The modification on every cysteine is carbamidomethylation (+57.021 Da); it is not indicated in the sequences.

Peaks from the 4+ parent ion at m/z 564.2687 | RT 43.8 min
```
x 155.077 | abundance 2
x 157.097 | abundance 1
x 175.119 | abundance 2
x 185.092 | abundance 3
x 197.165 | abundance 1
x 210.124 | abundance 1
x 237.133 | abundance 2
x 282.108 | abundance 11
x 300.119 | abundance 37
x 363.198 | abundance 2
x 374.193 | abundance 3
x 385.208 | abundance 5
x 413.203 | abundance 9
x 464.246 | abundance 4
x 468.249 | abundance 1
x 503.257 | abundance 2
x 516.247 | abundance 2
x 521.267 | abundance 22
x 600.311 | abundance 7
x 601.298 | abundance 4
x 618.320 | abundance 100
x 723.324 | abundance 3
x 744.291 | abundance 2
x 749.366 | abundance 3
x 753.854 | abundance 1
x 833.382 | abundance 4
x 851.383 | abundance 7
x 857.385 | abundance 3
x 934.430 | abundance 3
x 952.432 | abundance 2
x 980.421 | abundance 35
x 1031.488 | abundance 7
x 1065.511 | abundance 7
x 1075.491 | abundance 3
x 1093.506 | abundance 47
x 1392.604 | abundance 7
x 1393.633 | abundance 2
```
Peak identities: 618.320 y6 | 1093.506 b9 | 300.119 internal PSD | 980.421 b8 | 521.267 b4 | 282.108 internal PSD-H2O | 413.203 internal IPSD | 851.383 b7 | 1065.511 a9 | 600.311 y6-H2O | 601.298 y6-NH3 | 464.246 y4 | 723.324 b6 | 374.193 b3 | 749.366 y7 | 185.092 internal PS | 1075.491 b9-H2O | 175.119 y1 | 952.432 a8 | 237.133 b2 | 363.198 y3 | 157.097 internal PS-CO
Likeliest peptide: VHHFSDQEIPSDLMPGTTSR, 99%
Error: -1.2 ppm | Share of listed intensity explained: 88% | Backbone bonds with an ion: 12 of 19 | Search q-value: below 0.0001

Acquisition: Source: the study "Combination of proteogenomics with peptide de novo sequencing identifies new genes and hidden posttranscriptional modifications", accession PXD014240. The sample analysed here came from Sordaria macrospora. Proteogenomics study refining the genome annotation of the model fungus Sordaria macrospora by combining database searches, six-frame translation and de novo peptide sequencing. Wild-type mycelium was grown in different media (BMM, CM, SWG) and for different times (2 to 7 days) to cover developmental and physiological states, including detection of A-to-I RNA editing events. The sample: strain: R19027 (wild type); genotype: wild type; genome: PRJNA391581; material: mycelium; time: 7 days; medium: BMM liquid medium; method: trypsin digestion, pH 8. The protease used was trypsin.